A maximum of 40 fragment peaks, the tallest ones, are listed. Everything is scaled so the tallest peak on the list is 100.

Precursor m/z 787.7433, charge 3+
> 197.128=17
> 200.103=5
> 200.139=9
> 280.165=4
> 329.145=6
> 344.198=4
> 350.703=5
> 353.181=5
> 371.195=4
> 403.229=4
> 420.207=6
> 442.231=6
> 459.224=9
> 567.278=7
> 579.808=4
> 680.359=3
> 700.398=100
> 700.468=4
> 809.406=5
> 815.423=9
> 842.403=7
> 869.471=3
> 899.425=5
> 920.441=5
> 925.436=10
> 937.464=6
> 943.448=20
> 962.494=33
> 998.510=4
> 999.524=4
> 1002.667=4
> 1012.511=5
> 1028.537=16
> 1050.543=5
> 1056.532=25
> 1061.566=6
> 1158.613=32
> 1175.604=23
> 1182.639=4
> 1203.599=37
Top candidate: NLDDRVETLFPVFDPSLVER, fairly high, 90%
Mods: none
Elemental formula: C106H165N27O34
Monoisotopic mass: 2360.2012 Da
Share of listed intensity explained: 79%
Protein match: Polyphosphate kinase 1 (ppk1, P58991)
Taxon: Chlorobaculum tepidum
Order not fixed by the main ion series: N1-E7, P15-L17, V18-R20
Fragment annotation: 197.128 int PV; 200.139 a2; 344.198 int FPV; 350.703 y6++; 403.229 y3; 459.224 int PVFD; 579.808 y10++; 700.398 y6; 815.423 y7; 842.403 b7; 925.436 b8-H2O; 943.448 b8; 962.494 y8; 1028.537 a9; 1056.532 b9; 1061.566 y9; 1158.613 y10; 1175.604 a10; 1203.599 b10
Looks chimeric with: AGAELIGKEELAQIQELFSGEK [z=3] - 200.103 b3; 329.145 b4; 420.207 y4; 442.231 b5; 567.278 y5; 680.359 y6; 809.406 y7; 869.471 b9; 937.464 y8; 998.510 b10; 1050.543 y9; 1182.639 b12

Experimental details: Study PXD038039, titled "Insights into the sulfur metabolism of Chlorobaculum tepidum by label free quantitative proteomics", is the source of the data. Sample source (organism): Chlorobaculum tepidum TLS. Sample conditions: material: whole cell lysate; time: 40 hours post incubation. The enzyme used for digestion was trypsin. Precursors were fragmented using HCD.